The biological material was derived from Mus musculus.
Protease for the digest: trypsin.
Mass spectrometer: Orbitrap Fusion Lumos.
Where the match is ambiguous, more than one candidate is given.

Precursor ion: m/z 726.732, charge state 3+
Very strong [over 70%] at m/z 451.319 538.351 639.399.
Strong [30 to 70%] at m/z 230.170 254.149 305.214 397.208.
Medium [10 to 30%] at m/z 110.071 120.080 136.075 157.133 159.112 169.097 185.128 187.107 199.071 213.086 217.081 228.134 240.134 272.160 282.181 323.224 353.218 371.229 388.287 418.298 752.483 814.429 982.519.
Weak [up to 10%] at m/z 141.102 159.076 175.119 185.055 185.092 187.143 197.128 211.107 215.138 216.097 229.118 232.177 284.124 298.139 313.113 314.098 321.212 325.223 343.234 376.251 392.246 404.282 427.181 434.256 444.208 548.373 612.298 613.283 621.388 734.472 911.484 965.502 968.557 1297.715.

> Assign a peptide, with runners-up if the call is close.
#1 LASVLNTDPALDSELTSK[TMTpro] | 0.99

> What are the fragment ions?
ion	m/z
int. PA-CO	141.102
a(2)+	157.133
int. AS	159.076
int. SV-CO	159.112
int. PA	169.097
int. DP-CO	185.092
b(2)+	185.128
int. SV	187.107
int. LT-CO	187.143
int. LT-H2O	197.128
int. TD-H2O	199.071
int. DP	213.086
int. LT	215.138
int. NT	216.097
int. TD	217.081
int. LN	228.134
int. LD	229.118
b(3)-H2O+	254.149
b(3)+	272.160
int. PAL	282.181
int. DPA	284.124
whole tag	305.214
a(4)+	343.234
b(4)-H2O+	353.218
b(4)+	371.229
int. DPAL	397.208
int. LNTD	444.208
y(1)+	451.319
y(2)+	538.351
int. PALDSE	613.283
y(3)-H2O+	621.388
y(3)+	639.399
y(4)-H2O+	734.472
y(4)+	752.483
b(8)+	814.429
b(9)+	911.484
b(10)-NH3+	965.502
y(6)+	968.557
b(10)+	982.519

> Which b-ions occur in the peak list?
b2, b3, b4, b8, b9 and b10.

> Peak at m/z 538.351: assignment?
The m/z 538.351 peak is y(2)+, meaning the last 2 residues (SK), charge 1+.